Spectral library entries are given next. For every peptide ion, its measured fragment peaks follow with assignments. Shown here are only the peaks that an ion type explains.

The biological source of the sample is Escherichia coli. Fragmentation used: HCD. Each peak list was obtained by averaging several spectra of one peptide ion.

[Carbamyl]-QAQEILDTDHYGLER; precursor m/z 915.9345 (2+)
101.071(154) imm. Q
110.072(98) imm. H
136.076(126) imm. Y
144.077(171) a1+
172.072(760) b1+
175.120(294) y1+
200.104(215) int(AQ)
226.083(189) b2-NH3+
243.109(504) b2+
258.109(302) int(QE)
311.135(127) int(AQE-H2O)
329.146(467) int(AQE)
354.141(380) b3-NH3+
371.166(166) b3+
442.228(97) int(AQEI)
474.268(304) y4+
483.184(288) b4-NH3+
500.211(673) b4+
609.790(114) y10++
637.331(274) y5+
666.333(116) y11++
774.390(717) y6+
786.373(165) y13-NH3++
830.398(177) y14++
889.411(167) y7+
907.425(117) parent-NH3++
990.465(499) y8+
1105.492(754) y9+
1218.577(999) y10+
1331.657(431) y11+
1460.701(282) y12+
How sure: very high, 99%